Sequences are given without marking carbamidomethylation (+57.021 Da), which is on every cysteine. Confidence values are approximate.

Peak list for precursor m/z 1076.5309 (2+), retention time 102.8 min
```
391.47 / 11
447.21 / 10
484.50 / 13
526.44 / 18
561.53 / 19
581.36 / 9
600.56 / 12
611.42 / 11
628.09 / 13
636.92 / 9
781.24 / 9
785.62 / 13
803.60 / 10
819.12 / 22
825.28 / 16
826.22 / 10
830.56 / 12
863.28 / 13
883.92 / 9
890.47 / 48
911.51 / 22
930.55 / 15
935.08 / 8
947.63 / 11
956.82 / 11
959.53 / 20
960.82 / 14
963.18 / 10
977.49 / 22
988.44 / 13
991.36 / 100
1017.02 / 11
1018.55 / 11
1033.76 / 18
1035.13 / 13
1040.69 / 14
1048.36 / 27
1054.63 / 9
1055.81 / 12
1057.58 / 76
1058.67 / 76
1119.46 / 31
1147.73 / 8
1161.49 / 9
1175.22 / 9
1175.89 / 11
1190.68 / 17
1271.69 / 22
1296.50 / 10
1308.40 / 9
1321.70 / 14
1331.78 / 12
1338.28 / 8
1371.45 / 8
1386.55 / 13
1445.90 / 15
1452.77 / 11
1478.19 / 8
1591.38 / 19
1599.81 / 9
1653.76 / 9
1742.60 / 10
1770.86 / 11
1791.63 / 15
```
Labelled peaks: 561.53 y5; 803.60 y7 +EI; 890.47 y8 +S; 977.49 y9 +S; 1048.36 y10 +A; 1119.46 y11 +A; 1190.68 y12 +A; 1452.77 y14 +YV; 1599.81 y15 +F; 991.36 y19^2+; 863.28 b8; 1033.76 b10 +VA; 959.53 y9-H2O; 1271.69 y13-H2O; 1331.78 b14-H2O; 1147.73 a12
Peptide: VAPGVEFYVAAASSEIEADAR
Estimated probability: 0.99
Mods: none
Elemental formula: C95H146N24O33
Error: -0.5 ppm
Intensity explained: 36%
Backbone bonds with an ion: 11 of 20
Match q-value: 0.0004
Source protein: Homoaconitase, mitochondrial (LYS4, P49367)
Protein's organism: Saccharomyces cerevisiae
Observed mass: 2151.047 Da
Residues the ladder does not order: V1-A2, P3-E6, E15-I16, E17-R21

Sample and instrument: The sample analysed here came from Saccharomyces cerevisiae. Conditions of this sample: material: daughter cells; treatment: alpha-factor synchronization; time: one cell cycle after G1 release; fraction: fraction 2. Protease: trypsin. These spectra were measured on LTQ Orbitrap. Low-resolution MS/MS; allow 0.5 m/z on fragment masses.